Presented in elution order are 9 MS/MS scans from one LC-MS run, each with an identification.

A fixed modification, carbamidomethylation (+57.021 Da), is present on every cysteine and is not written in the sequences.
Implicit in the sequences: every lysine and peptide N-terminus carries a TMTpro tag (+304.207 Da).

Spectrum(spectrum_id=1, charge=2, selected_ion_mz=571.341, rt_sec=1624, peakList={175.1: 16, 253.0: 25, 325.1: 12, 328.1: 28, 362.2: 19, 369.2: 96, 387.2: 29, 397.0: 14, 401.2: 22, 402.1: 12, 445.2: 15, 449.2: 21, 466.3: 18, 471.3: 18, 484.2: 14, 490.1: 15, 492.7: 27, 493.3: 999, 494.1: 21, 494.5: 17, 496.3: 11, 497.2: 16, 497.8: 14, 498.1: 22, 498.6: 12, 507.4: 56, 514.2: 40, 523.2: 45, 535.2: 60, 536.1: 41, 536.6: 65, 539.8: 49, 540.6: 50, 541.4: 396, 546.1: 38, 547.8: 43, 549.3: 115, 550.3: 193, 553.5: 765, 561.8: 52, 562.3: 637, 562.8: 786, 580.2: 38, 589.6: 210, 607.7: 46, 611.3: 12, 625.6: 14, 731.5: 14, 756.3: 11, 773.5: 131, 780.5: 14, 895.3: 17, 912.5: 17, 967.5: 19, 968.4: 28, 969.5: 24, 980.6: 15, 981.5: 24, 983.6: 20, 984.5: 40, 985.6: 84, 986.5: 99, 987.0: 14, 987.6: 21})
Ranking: {"GGPTRPPR": 0.85}
Modified residues: only the fixed ones
Theoretical neutral mass: 1140.6688 Da
Share of listed intensity explained: 19%
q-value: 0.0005
Source protein: 1-pyrroline-4-hydroxy-2-carboxylate deaminase (KY5_6954c, A0A291QK70)
Explained peaks: y3 (369.2), b5 (773.5), y4-H2O (507.4), b2-H2O (401.2), prec-H2O++ (562.8)

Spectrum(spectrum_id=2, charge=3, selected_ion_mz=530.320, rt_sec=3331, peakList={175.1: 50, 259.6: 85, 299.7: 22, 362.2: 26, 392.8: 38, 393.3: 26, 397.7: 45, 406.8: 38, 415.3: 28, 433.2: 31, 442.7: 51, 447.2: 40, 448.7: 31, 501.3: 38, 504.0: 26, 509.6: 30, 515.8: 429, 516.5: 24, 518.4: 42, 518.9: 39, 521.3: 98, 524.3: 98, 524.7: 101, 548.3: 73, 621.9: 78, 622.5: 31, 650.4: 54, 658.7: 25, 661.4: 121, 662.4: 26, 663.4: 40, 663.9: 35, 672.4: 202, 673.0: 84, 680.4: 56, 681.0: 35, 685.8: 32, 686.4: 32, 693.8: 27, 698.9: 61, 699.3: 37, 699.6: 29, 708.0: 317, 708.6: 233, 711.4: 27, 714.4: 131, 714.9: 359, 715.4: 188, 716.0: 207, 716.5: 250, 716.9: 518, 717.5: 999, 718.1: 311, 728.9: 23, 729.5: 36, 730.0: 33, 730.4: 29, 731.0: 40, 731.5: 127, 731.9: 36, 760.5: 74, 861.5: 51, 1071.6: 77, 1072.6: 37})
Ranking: {"GRPLTVLSNTAR": 0.99}
Modified residues: only the fixed ones
Theoretical neutral mass: 1587.9381 Da
Share of listed intensity explained: 23%
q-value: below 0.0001
Source protein: Polysaccharide lyase, family 8 (KY5_6364, A0A291QIH0)
Explained peaks: y1 (175.1), y5 (548.3), y6 (661.4), y7 (760.5), y8 (861.5), y10 (1071.6), b1 (362.2), b2 (518.4), b2++ (259.6), b7++ (521.3), b9++ (621.9), b10++ (672.4), b11++ (708.0), b2-NH3 (501.3), prec-H2O+++ (524.7), y6 isotope (662.4), y10 isotope (1072.6)

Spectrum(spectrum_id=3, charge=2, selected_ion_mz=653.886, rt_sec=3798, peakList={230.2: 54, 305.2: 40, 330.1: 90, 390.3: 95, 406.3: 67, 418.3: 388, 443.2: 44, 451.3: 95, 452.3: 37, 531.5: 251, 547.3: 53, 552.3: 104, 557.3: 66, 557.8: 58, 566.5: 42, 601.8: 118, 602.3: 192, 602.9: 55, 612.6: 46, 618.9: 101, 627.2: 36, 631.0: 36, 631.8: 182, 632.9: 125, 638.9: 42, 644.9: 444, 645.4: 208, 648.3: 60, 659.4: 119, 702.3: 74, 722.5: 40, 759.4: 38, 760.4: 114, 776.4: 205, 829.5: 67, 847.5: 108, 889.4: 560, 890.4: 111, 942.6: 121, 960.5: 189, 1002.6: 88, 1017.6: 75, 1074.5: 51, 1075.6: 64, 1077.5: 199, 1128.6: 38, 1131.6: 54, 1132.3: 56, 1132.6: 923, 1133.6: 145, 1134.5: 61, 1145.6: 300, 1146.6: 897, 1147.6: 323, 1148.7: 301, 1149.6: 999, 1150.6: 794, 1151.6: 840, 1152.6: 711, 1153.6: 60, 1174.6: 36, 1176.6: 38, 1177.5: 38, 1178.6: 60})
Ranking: {"LIQTSIGDR": 0.99}
Modified residues: only the fixed ones
Theoretical neutral mass: 1305.7577 Da
Share of listed intensity explained: 35%
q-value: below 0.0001
Source protein: Chaperone protein ClpB (clpB, A0A291QCB4)
Explained peaks: y5 (547.3), y6 (648.3), y7 (776.4), y8 (889.4), b1 (418.3), b2 (531.5), b3 (659.4), b4 (760.4), b5 (847.5), b6 (960.5), b7 (1017.6), b8 (1132.6), y3-NH3 (330.1), y4-NH3 (443.2), y7-NH3 (759.4), b5-H2O (829.5), b6-H2O (942.6), a1 (390.3), prec-H2O++ (644.9), y8 isotope (890.4), b8 isotope (1133.6)

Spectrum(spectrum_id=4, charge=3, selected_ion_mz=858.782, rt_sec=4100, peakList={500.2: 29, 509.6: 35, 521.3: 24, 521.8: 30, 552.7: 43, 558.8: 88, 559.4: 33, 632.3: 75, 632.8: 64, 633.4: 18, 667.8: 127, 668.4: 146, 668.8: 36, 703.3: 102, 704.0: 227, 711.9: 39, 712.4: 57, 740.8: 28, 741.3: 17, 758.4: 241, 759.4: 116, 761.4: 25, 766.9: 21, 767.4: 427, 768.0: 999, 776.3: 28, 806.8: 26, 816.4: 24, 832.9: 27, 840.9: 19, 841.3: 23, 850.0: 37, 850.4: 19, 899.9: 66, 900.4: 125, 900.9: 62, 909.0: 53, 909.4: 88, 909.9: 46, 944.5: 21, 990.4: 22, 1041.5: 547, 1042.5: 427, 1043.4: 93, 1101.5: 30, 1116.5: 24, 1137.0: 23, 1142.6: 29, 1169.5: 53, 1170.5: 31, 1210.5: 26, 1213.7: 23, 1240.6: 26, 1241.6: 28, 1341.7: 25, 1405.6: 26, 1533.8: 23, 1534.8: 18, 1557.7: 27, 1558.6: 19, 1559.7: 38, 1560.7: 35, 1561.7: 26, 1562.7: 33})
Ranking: {"HDPYTVVFAAQPSVPESAAQR": 0.99}
Modified residues: only the fixed ones
Theoretical neutral mass: 2573.3199 Da
Share of listed intensity explained: 46%
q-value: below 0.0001
Source protein: Uncharacterized protein (KY5_4996, A0A291QEV6)
Explained peaks: y7 (758.4), y9 (944.5), y10 (1041.5), y10++ (521.3), y11 (1169.5), y12 (1240.6), y15 (1557.7), b7 (1116.5), b7++ (558.8), b9++ (667.8), b10 (1405.6), b10++ (703.3), b11 (1533.8), b11++ (767.4), b14++ (909.4), y7 isotope (759.4), y10 isotope (1042.5), y11 isotope (1170.5), b11 isotope (1534.8), y15 isotope (1558.6)

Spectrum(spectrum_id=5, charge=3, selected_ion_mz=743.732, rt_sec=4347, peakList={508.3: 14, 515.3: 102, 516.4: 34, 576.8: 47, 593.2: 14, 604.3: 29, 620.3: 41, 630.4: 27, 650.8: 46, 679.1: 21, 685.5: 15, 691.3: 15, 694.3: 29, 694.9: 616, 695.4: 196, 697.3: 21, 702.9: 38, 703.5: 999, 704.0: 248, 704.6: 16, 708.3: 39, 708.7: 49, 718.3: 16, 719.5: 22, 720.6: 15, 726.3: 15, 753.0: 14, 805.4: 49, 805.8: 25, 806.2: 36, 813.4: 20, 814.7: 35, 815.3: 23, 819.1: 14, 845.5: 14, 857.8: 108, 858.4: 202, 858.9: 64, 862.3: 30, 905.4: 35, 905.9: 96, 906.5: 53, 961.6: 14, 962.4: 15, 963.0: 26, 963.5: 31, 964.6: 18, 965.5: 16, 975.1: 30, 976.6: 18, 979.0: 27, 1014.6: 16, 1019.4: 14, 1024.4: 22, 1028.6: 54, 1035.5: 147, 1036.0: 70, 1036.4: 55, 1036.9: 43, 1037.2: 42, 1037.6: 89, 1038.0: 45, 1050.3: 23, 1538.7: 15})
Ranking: {"DAEAPAGLRDDLADIGAVR": 0.90}
Modified residues: only the fixed ones
Theoretical neutral mass: 2228.1722 Da
Share of listed intensity explained: 13%
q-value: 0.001
Source protein: Signal transduction histidine-protein kinase/phosphatase MprB (KY5_5427, A0A291QG71)
Explained peaks: y5 (515.3), y6 (630.4), y8 (814.7), y16++ (805.4), b3 (620.3), b10++ (650.8), b11++ (708.7), b14++ (858.4), y5 isotope (516.4)

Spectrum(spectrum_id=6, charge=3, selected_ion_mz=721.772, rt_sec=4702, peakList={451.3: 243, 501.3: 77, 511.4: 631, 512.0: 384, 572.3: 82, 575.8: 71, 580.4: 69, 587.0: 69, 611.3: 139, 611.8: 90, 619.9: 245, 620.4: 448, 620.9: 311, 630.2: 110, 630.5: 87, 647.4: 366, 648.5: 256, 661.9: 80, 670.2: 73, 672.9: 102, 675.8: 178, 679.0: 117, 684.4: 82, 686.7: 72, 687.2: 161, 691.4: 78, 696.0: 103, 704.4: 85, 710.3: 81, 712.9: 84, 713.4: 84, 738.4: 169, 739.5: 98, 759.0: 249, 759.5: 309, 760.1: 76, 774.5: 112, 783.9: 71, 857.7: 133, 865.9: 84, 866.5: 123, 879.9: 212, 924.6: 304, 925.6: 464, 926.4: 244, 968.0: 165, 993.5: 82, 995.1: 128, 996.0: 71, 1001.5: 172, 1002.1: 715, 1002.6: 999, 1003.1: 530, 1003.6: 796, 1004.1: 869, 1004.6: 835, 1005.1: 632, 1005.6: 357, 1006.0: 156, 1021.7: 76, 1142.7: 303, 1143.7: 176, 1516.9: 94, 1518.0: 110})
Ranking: {"TQLPGLLDTEAIRK": 0.90}
Modified residues: only the fixed ones
Theoretical neutral mass: 2162.2920 Da
Share of listed intensity explained: 20%
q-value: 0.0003
Explained peaks: y1 (451.3), y6 (1021.7), y6++ (511.4), y10++ (710.3), y11 (1516.9), y11++ (759.0), y13++ (879.9), y13+++ (587.0), b3 (647.4), b8 (1142.7), b8++ (572.3), b10++ (687.2), y4-NH3 (774.5), y9-H2O++ (672.9), b8 isotope (1143.7), y11 isotope (1518.0)

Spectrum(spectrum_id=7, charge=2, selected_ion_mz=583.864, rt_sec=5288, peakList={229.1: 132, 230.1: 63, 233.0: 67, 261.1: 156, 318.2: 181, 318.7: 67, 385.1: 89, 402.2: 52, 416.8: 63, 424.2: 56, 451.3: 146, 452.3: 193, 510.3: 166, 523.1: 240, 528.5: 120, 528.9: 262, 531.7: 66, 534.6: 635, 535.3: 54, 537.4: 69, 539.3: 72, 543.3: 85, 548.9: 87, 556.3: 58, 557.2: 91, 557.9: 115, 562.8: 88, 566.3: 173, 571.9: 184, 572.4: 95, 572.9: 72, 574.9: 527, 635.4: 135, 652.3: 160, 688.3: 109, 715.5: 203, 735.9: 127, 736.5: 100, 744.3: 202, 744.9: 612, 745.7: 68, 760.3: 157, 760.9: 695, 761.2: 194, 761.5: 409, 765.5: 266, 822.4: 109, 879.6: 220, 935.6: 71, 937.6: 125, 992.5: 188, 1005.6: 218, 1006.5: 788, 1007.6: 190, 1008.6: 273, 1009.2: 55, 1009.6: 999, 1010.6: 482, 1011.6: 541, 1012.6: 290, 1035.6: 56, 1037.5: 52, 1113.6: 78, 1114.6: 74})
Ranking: {"FSLLGGLR": 0.90}
Modified residues: only the fixed ones
Theoretical neutral mass: 1165.7144 Da
Share of listed intensity explained: 16%
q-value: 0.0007
Source protein: NADH-quinone oxidoreductase subunit H (nuoH, A0ABY3WH41)
Explained peaks: y4 (402.2), y7 (715.5), b1 (452.3), b2 (539.3), b3 (652.3), b4 (765.5), b5 (822.4), b6 (879.6), b7 (992.5), a1 (424.2), prec-H2O++ (574.9)

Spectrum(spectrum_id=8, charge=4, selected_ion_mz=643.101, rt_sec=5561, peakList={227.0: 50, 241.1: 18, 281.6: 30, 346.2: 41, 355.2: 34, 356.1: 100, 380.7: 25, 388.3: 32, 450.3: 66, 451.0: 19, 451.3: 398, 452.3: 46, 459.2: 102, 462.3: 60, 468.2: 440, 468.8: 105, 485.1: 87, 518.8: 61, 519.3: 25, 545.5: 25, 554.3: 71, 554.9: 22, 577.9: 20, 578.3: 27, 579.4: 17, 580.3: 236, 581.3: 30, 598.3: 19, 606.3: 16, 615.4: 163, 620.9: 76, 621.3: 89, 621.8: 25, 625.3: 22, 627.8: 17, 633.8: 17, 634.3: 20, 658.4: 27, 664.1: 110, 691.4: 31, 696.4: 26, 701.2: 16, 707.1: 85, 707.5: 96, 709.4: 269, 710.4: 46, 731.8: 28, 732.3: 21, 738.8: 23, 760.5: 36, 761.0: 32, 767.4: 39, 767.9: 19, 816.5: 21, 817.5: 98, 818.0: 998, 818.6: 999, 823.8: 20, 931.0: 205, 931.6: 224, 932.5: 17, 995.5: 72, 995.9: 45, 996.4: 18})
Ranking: {"ALSLAYLAFHENPEEEK": 0.99}
Modified residues: only the fixed ones
Theoretical neutral mass: 2568.3721 Da
Share of listed intensity explained: 49%
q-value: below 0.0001
Source protein: Enhanced intracellular survival protein (KY5_3702, A0A291QA97)
Explained peaks: y1 (451.3), y2 (580.3), y3 (709.4), y5++ (468.2), y8++ (658.4), y9++ (731.8), y10++ (767.4), y11++ (823.8), b5 (760.5), b8++ (554.3), b10++ (696.4), b11++ (761.0), b12++ (818.0), b14++ (931.0), b15++ (995.5), y3-H2O (691.4), y1 isotope (452.3), y2 isotope (581.3), y3 isotope (710.4)

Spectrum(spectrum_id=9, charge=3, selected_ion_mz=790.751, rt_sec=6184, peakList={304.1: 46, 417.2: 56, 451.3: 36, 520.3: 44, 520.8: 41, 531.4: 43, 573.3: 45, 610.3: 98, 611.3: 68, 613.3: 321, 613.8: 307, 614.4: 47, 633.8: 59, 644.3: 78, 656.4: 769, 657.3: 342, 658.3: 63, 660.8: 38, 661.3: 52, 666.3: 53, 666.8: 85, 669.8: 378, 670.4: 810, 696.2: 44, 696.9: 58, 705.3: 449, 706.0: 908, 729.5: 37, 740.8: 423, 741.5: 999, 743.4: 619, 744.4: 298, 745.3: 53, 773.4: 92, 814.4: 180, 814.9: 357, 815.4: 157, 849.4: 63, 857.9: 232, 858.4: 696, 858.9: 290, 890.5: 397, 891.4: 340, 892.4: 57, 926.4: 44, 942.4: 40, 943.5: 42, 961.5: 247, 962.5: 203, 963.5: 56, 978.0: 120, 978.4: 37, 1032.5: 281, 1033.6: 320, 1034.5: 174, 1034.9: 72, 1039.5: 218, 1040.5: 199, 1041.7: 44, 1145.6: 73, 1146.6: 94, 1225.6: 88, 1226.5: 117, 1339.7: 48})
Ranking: {"SFASDGGLWIAAFSPAAIER": 0.99}
Modified residues: only the fixed ones
Theoretical neutral mass: 2369.2340 Da
Share of listed intensity explained: 49%
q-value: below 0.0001
Source protein: Phosphoserine aminotransferase (serC, A0A291QAX7)
Explained peaks: y2 (304.1), y3 (417.2), y6 (656.4), y7 (743.4), y8 (890.5), y9 (961.5), y10 (1032.5), y11 (1145.6), y11++ (573.3), y12++ (666.8), b3 (610.3), b7 (926.4), b8 (1039.5), b9 (1225.6), b9++ (613.3), b10++ (669.8), b11++ (705.3), b12++ (740.8), b13++ (814.9), b14++ (858.4), b17++ (978.0), y9-H2O (943.5), y6 isotope (657.3), y7 isotope (744.4)

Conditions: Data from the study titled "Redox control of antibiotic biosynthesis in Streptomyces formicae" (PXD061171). Sample source (organism): Streptomyces formicae. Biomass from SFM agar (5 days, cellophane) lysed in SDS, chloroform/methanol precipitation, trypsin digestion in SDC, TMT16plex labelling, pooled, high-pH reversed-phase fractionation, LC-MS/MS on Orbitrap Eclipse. Experimental condition: material: whole-cell biomass; medium: SFM agar; time: 5 days growth. Proteins were cut into peptides with trypsin. Precursors were fragmented using CID; instrument: Orbitrap Eclipse. Low-resolution MS/MS; allow 0.5 m/z on fragment masses.